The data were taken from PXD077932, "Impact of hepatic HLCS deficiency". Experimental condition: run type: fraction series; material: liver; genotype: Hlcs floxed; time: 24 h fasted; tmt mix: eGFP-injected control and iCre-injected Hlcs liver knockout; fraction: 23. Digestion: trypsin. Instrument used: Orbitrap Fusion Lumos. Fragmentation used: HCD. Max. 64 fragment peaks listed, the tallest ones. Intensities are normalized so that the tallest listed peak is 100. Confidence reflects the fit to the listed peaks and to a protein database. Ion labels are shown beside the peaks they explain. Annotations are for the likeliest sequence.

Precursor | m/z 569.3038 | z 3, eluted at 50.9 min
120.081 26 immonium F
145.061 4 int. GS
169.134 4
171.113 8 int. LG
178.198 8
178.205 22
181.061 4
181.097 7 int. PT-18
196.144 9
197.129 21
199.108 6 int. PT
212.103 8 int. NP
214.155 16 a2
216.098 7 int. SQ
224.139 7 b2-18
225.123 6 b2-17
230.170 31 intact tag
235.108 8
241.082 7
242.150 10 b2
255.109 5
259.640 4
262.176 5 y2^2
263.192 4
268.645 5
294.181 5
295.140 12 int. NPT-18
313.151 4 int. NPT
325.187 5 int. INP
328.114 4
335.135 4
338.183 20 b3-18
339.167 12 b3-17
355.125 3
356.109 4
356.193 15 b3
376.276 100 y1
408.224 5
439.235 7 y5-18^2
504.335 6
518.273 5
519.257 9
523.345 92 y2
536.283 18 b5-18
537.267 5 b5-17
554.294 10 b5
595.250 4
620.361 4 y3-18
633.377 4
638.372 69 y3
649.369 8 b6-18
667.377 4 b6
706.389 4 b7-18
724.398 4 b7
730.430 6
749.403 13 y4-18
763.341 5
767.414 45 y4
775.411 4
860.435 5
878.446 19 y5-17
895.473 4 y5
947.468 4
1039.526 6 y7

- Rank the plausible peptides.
  QINPTLGSQEDFK(+229.16) (prob. 99%)